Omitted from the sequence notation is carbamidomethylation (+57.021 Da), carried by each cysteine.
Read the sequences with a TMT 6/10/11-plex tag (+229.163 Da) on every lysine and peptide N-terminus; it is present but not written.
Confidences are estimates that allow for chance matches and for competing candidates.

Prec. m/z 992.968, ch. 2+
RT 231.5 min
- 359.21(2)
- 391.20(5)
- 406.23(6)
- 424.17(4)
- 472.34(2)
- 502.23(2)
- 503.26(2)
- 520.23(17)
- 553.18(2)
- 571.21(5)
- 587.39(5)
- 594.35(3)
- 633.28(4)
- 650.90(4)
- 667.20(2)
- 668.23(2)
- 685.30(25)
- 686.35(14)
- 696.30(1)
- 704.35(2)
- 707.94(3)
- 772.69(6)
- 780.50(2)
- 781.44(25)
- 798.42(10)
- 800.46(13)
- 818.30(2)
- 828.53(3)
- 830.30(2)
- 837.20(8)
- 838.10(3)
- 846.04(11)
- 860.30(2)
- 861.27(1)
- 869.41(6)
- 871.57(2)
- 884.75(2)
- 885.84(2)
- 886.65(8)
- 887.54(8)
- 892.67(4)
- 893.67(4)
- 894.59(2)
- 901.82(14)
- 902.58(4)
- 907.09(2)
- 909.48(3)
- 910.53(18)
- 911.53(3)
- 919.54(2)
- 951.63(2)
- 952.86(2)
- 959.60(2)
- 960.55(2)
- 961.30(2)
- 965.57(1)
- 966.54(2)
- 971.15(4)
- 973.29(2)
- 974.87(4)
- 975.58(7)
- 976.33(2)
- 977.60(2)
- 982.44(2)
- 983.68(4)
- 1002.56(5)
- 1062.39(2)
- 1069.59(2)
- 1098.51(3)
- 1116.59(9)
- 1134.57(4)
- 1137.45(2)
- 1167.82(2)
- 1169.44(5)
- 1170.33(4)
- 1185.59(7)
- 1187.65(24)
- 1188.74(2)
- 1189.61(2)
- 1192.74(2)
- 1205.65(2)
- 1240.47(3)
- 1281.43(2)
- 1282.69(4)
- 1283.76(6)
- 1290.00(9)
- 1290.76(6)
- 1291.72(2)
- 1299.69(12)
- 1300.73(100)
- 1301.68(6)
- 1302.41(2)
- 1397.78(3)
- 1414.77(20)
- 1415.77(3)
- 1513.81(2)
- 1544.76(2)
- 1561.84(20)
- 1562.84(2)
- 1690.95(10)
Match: ELDVNSDNAINFEEF
ID confidence: almost certain
Matched intensity: 57%
Backbone bonds with an ion: 11 of 14
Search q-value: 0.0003
Observed mass: 1983.921 Da
Order taken from the database: E1-D3, E14-F15
Annotated peaks:
* 1300.73 = b10
* 685.30 = y5
* 781.44 = y6-NH3
* 1187.65 = b9
* 1414.77 = b11
* 1561.84 = b12
* 686.35 = y5 M+1
* 800.46 = b5
* 1299.69 = y11
* 798.42 = y6
* 1690.95 = b13
* 1116.59 = b8
* 887.54 = b6
* 1185.59 = y10
* 1283.76 = b10-NH3
* 1301.68 = b10 M+1
* 406.23 = y3-H2O
* 1002.56 = b7
* 571.21 = y4
* 587.39 = b3
* 1282.69 = b10-H2O
* 424.17 = y3
* 1415.77 = b11 M+1
* 1397.78 = b11-NH3
* 1562.84 = b12 M+1
* 1188.74 = b9 M+1

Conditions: Biological source: Rattus norvegicus. Sample details: strain: Han Wistar (RjHan:WI); time: 12 weeks on diet; diet: CDAA and CSAA animals mixed in one TMT plex. Digestion protease: trypsin. Data were collected with CID fragmentation on Orbitrap Fusion Lumos. The fragment scans are low resolution (about ±0.5 m/z).